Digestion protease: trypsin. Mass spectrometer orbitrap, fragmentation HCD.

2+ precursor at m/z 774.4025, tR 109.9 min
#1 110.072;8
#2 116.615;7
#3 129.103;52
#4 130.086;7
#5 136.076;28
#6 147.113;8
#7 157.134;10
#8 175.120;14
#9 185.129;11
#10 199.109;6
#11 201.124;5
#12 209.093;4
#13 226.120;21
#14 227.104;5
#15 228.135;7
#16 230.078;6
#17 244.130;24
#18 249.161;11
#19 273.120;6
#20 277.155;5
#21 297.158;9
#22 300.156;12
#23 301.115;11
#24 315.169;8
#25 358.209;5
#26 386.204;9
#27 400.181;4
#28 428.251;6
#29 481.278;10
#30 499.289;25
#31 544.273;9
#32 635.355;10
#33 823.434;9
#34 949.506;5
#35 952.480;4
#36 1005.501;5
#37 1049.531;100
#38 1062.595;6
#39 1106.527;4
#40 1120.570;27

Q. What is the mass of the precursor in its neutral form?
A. 1546.790 Da, where the mass equals 2 times (m/z − 1.00728).

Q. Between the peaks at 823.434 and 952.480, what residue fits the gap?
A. A residue mass of 129.043, that of glutamate (E), matches the observed gap of 129.046.

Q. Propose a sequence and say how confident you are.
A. LADKAPESTPTVYR 90%

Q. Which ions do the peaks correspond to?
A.
- 136.076: immonium Y
- 157.134: a2
- 175.120: y1
- 185.129: b2
- 199.109: int(TP)
- 201.124: int(TV)
- 209.093: int(PE-H2O)
- 227.104: int(PE)
- 244.130: int(DK)
- 300.156: b3
- 315.169: int(ADK)
- 386.204: int(ADKA)
- 428.251: b4
- 481.278: b5-H2O
- 499.289: b5
- 635.355: y5
- 823.434: y7
- 952.480: y8
- 1049.531: y9
- 1120.570: y10

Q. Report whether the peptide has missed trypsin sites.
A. The peptide has 1, after K4.

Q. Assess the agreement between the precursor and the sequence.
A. From the calculated m/z, 774.4068, an error of -5.6 ppm follows.

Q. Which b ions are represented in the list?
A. b2, b3, b4 and b5.